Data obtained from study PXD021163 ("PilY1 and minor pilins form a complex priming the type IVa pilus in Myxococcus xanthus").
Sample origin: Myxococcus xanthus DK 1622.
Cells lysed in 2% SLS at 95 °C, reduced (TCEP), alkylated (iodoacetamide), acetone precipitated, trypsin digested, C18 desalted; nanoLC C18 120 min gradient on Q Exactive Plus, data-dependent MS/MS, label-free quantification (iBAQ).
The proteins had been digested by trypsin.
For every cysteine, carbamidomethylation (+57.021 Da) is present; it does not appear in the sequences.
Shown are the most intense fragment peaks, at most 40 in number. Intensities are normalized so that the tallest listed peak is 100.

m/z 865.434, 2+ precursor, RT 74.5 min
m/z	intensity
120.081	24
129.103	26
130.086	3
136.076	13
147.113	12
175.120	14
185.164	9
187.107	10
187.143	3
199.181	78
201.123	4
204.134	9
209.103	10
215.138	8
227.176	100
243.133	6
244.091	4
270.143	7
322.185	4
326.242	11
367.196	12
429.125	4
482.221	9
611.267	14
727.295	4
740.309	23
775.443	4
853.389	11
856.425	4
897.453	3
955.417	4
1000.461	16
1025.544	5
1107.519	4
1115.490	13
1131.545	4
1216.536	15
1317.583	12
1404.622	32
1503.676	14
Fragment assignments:
147.113  y1 +K
204.134  y2 +G
367.196  y3 +Y
482.221  y4 +D
611.267  y5 +E
740.309  y6 +E
853.389  y7 +I
1000.461  y8 +F
1115.490  y9 +D
1216.536  y10 +T
1317.583  y11 +T
1404.622  y12 +S
1503.676  y13 +V
227.176  b2 +LL
326.242  b3 +V
129.103  y1-H2O
130.086  y1-NH3
187.107  y2-NH3
199.181  a2
856.425  precursor-H2O^2
215.138  IE-CO internal
243.133  IE internal
120.081  immonium F
136.076  immonium Y
Call: LLVSTTDFIEEDYGK
Probability: 0.99
PTMs: none; Matched intensity: 85%; Bonds covered: 13 of 14; From protein: Group II decarboxylase family protein (MXAN_5012, Q1D2F6); Organism: Myxococcus xanthus; Order taken from the database: none